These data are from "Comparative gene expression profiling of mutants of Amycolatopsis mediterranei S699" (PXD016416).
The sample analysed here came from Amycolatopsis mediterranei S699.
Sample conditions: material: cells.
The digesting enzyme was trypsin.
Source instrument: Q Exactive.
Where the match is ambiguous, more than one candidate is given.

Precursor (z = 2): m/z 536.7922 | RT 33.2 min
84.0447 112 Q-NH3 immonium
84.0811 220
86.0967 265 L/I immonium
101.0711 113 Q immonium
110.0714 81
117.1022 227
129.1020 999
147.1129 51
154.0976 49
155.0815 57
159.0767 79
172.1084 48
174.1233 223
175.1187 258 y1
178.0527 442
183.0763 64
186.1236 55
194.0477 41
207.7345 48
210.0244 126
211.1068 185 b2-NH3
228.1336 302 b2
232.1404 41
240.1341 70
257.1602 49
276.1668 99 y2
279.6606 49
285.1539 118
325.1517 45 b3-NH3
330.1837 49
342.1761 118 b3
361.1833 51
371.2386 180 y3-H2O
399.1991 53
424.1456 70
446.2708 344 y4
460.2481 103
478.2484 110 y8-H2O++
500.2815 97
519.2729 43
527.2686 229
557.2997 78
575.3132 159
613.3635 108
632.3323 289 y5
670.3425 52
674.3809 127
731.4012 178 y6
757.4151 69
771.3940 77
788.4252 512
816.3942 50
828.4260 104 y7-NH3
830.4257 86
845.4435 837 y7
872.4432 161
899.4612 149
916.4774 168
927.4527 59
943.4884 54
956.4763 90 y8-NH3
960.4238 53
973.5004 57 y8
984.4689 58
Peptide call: VQNVE[+57.0215]GITR
Confidence: low
Competing matches: [+57.0215]-VQNVEGITR (very low)
These differ only in where the modification sits.
Measured neutral mass: 1071.570 Da